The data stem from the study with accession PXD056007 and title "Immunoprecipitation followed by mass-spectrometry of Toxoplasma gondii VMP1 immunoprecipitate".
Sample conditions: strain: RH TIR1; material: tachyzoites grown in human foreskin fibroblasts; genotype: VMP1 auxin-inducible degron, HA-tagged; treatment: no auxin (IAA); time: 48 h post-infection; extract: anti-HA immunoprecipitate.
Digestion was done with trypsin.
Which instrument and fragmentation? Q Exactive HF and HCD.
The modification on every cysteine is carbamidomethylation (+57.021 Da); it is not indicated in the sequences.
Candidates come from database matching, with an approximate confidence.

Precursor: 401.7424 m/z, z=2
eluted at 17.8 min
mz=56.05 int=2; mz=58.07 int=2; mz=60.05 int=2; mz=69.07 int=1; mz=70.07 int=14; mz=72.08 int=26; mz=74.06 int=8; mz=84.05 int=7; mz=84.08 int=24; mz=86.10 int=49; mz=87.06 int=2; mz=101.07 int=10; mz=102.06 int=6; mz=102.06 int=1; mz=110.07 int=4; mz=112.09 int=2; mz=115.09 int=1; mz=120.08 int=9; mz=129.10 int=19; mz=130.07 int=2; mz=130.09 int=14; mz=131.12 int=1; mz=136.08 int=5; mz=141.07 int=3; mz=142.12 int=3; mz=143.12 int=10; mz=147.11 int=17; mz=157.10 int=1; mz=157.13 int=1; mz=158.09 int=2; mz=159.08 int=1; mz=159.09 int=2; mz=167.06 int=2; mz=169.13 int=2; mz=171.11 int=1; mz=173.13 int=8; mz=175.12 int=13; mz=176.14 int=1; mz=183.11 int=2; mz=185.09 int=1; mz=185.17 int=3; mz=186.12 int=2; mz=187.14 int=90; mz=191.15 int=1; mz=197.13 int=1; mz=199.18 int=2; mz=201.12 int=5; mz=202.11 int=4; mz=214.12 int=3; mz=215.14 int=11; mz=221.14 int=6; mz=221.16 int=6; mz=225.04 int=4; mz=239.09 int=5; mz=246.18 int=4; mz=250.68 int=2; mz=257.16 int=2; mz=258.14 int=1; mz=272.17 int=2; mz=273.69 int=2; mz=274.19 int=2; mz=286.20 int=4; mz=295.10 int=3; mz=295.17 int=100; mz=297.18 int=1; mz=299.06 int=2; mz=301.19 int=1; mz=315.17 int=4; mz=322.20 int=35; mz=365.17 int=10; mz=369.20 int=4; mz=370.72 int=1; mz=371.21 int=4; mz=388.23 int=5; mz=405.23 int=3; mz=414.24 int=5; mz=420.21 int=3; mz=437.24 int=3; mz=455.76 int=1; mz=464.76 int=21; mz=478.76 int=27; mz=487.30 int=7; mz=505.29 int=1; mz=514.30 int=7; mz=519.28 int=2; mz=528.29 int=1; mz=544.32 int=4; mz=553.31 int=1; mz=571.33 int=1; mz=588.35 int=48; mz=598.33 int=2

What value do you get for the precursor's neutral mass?
Evaluating 2 × (m/z − 1.00728) gives 801.470 Da.

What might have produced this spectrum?
TITVNVR
How sure: near certain

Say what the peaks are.
175.12 -> y1, 274.19 -> y2, 388.23 -> y3, 487.30 -> y4, 588.35 -> y5, 215.14 -> b2, 158.09 -> y1-17, 257.16 -> y2-17, 371.21 -> y3-17, 197.13 -> b2-18, 74.06 -> a1, 187.14 -> a2, 315.17 -> internal TVN, 414.24 -> internal TVNV, 72.08 -> imm(V), 86.10 -> imm(L/I), 87.06 -> imm(N), 112.09 -> imm(R-17)

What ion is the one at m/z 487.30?
What appears at m/z 487.30 is y4, namely the last 4 residues (VNVR), charge 1+.

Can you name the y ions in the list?
y1, y2, y3, y4 and y5.

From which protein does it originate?
Rhoptry protein ROP12 (BN1205_045220, B9QFH2), residues 206 to 212.

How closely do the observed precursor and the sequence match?
The calculated m/z comes out at 401.7427, for an error of -0.8 ppm.